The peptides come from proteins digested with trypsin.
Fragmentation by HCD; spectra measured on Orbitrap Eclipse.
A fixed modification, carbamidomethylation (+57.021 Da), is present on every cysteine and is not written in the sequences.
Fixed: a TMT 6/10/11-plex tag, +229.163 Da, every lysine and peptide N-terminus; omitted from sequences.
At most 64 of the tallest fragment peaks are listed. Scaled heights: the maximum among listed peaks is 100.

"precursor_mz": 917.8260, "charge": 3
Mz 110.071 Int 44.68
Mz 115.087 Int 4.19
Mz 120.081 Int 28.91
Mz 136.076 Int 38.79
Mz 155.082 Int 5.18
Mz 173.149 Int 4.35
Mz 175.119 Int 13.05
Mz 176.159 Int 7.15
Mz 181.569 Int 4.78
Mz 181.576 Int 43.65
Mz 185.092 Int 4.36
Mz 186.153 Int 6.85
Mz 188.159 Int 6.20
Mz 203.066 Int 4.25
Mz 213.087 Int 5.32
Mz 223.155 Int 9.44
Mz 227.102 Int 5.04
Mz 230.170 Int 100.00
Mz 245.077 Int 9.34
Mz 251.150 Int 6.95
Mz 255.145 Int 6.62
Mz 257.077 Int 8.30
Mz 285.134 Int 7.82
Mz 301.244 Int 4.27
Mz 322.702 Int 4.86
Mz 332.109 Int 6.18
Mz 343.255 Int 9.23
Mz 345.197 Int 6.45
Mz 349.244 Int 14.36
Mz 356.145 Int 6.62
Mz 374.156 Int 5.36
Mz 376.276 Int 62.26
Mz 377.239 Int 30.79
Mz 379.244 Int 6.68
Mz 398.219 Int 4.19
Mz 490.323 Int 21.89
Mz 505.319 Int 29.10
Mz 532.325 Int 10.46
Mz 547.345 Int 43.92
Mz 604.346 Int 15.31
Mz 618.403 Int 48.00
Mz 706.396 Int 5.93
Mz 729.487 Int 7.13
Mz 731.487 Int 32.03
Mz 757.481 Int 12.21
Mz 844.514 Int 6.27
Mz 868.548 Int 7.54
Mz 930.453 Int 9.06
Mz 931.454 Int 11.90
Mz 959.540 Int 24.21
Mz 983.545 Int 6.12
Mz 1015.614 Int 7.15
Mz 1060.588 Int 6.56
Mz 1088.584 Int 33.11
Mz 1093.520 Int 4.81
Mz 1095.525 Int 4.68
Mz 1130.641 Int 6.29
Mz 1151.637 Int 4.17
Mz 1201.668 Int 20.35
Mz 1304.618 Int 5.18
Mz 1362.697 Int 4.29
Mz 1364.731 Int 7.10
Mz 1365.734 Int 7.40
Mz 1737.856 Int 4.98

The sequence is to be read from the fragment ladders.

The 3+ precursor ion, m/z 917.8260, has neutral mass 2750.456 Da.

y ladder, starting at 19.018 for water plus a proton, read from the C-terminus:
y1 376.276: +357.258 = K(+229.16)
y2 505.319: +129.043 = E
y3 618.403: +113.084 = L/I
y4 731.487: +113.084 = L/I
y5 868.548: +137.061 = H
y6 1015.614: +147.066 = F
y7 1130.641: +115.027 = D
The whole peptide (MH+) lies 1620.82 above the last y ion, matching an unassigned stretch

b-ion series, N-terminus onward, starting at 1.007 (a proton):
b1 377.239: +376.232 = F with the terminal +229.16
b2 490.323: +113.084 = L/I
b3 547.345: +57.022 = G
b5 757.481: +210.136 = possibly L/I + P
b6 844.514: +87.033 = S
b7 959.540: +115.026 = D
b8 1088.584: +129.044 = E
b9 1201.668: +113.084 = L/I
b10 1364.731: +163.063 = Y

Across the two ladders, b 1364.731 to the complement of y 1130.641: 257.10 = possibly A + W, or C(+57.02) + P, or E + Q

So far the sequence reads FLG[210.136 Da]SDELY[257.10 Da]DFHLLEK, with masses in place of the unread parts. Read L as L or I.

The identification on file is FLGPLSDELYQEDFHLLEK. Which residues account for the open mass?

210.136: PL, 210.137 by calculation
257.10: QE, 257.101 by calculation
Its calculated mass is 2750.457 Da, and the precursor gives 2750.456.

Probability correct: 99%
Annotation:
110.071 → imm H
120.081 → imm F
136.076 → imm Y
155.082 → int. GP
203.066 → int. SD
223.155 → int. HL-CO
230.170 → cleaved tag
245.077 → int. DE
251.150 → int. HL
285.134 → int. FH
332.109 → int. SDE
349.244 → a1
376.276 → y1
377.239 → b1
398.219 → int. FHL
490.323 → b2
505.319 → y2
547.345 → b3
618.403 → y3
729.487 → a5
731.487 → y4
757.481 → b5
844.514 → b6
868.548 → y5
959.540 → b7
1015.614 → y6
1060.588 → a8
1088.584 → b8
1130.641 → y7
1201.668 → b9
1364.731 → b10
1365.734 → b10 isotope